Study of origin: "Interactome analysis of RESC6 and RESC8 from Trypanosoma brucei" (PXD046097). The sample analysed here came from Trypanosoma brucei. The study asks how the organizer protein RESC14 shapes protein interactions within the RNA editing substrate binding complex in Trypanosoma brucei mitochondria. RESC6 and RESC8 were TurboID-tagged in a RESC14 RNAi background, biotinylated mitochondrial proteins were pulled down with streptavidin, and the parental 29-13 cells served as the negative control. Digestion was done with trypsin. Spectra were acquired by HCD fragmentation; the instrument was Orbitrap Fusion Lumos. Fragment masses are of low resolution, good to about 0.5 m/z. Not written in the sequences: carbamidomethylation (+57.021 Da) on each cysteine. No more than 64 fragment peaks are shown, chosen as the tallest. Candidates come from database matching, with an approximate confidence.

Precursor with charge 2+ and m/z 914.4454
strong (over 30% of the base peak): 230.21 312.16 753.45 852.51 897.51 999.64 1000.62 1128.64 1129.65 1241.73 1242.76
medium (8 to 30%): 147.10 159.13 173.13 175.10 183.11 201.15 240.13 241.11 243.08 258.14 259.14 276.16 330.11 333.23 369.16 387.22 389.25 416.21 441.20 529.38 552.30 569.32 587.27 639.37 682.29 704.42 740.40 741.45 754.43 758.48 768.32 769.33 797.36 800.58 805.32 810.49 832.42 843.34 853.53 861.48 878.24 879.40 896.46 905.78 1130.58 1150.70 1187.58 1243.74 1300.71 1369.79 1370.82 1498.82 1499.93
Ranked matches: {"EAEEQLEFVNSYITR": "almost certain, 99%"}
Modifications: none; Calculated monoisotopic mass: 1826.8687 Da; Precursor error: +4.1 ppm; Matched intensity: 62%; Cleavages seen: 13 of 14; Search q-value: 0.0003; Taxon: Trypanosoma brucei; Precursor neutral mass: 1826.876 Da; Residues whose order the peaks leave open: E1-A2
Matched peaks: a2 = 173.13; y1 = 175.10; b2-H2O = 183.11; b2 = 201.15; y2-H2O = 258.14; y2-NH3 = 259.14; y2 = 276.16; b3-H2O = 312.16; b3 = 330.11; y3 = 389.25; b4-H2O = 441.20; y4 = 552.30; b5-H2O = 569.32; b5 = 587.27; y5 = 639.37; b6-H2O = 682.29; y6 = 753.45; y6 isotope = 754.43; y7 = 852.51; y7 isotope = 853.53; prec-H2O++ = 905.78; y8 = 999.64; y8 isotope = 1000.62; y9 = 1128.64; y9 isotope = 1129.65; y10 = 1241.73; y10 isotope = 1242.76; y11 = 1369.79; y11 isotope = 1370.82; y12 = 1498.82